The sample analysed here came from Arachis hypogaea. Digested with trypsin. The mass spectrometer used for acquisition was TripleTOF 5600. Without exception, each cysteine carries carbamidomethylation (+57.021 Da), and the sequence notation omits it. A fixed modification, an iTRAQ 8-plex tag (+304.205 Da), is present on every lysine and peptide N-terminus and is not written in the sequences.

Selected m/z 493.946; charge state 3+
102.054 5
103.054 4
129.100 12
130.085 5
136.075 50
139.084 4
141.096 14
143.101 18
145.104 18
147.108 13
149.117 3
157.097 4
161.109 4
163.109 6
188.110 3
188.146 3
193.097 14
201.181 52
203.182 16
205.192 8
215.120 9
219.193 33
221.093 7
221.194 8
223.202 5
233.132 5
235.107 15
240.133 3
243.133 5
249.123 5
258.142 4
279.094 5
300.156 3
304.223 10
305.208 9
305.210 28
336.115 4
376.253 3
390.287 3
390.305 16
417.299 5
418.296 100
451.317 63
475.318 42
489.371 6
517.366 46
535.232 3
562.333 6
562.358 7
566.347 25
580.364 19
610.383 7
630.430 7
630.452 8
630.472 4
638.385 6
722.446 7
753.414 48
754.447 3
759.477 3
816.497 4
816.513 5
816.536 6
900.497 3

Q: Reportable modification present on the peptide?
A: No, there is none to report.

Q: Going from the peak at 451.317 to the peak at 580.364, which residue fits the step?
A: Gap 129.047: glutamate (E), residue mass 129.043.

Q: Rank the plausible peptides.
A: LGYDFEK
How sure: 99%

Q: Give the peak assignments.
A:
102.054 immonium E
136.075 immonium Y
193.097 int GY-CO
221.093 int GY
390.305 a1
418.296 b1
451.317 y1
475.318 b2
562.358 y2-H2O
580.364 y2
610.383 a3
638.385 b3
753.414 b4

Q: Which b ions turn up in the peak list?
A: b1, b2, b3 and b4.

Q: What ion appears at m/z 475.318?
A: It is b2 at m/z 475.318: the first 2 residues (LG), charge 1+.